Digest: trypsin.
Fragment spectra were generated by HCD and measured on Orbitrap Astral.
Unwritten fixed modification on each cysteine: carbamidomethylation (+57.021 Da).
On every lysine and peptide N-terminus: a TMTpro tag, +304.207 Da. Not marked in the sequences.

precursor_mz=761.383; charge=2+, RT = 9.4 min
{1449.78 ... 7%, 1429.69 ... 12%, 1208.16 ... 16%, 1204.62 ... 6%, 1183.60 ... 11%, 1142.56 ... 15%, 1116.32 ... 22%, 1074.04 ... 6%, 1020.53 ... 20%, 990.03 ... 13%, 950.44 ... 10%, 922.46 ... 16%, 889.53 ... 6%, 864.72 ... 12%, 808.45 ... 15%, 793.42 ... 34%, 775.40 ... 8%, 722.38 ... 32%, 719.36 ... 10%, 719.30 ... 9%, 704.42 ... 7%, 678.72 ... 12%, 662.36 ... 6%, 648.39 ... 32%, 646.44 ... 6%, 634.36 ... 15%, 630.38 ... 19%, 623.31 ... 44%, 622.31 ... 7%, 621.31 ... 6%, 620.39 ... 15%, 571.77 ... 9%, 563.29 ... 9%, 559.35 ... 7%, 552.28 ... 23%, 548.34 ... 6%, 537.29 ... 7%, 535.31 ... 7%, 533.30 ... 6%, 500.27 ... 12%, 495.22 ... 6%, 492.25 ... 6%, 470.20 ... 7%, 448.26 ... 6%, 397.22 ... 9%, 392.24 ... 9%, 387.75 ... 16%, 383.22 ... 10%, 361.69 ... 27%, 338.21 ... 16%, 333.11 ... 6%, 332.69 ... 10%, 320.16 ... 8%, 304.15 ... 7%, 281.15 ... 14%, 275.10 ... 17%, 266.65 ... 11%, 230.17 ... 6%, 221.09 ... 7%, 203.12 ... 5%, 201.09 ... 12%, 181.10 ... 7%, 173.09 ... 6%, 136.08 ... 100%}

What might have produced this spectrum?
SCAVAEYGVYV, probability 99%

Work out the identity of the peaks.
281.15 y2 | 392.24 b1 | 623.31 b3 | 722.38 b4 | 793.42 b5 | 922.46 b6 | 1142.56 b8 | 775.40 b5-H2O | 320.16 int(YGV) | 136.08 Y immonium